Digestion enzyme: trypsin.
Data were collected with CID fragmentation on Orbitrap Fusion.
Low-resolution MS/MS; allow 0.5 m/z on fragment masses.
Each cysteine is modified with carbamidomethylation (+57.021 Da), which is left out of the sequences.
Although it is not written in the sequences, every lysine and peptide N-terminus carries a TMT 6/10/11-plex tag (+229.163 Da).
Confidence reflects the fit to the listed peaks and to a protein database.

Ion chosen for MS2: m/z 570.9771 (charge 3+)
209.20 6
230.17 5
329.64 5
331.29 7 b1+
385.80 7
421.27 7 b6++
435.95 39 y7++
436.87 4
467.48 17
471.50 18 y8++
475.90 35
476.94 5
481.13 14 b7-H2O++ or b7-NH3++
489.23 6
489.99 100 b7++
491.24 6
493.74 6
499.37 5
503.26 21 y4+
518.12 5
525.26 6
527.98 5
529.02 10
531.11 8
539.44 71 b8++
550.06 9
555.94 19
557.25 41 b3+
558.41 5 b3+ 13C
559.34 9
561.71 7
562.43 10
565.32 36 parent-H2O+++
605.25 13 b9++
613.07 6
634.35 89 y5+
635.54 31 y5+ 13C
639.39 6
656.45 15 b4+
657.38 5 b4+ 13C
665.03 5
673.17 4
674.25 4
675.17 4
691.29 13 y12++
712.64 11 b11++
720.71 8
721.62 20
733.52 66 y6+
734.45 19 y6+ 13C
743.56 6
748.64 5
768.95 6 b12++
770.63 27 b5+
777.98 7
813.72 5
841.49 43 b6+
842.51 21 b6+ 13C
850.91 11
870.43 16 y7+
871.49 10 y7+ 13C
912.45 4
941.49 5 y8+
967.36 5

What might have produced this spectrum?
TPEVNAHVMSQLR
ID confidence: 0.99
Could also be: nothing close

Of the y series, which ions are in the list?
y4, y5, y6, y7, y8 and y12.

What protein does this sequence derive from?
Long chain acyl-CoA synthetase 7 (PAPYR_5786, A0ABQ8UL13), residues 618 to 630.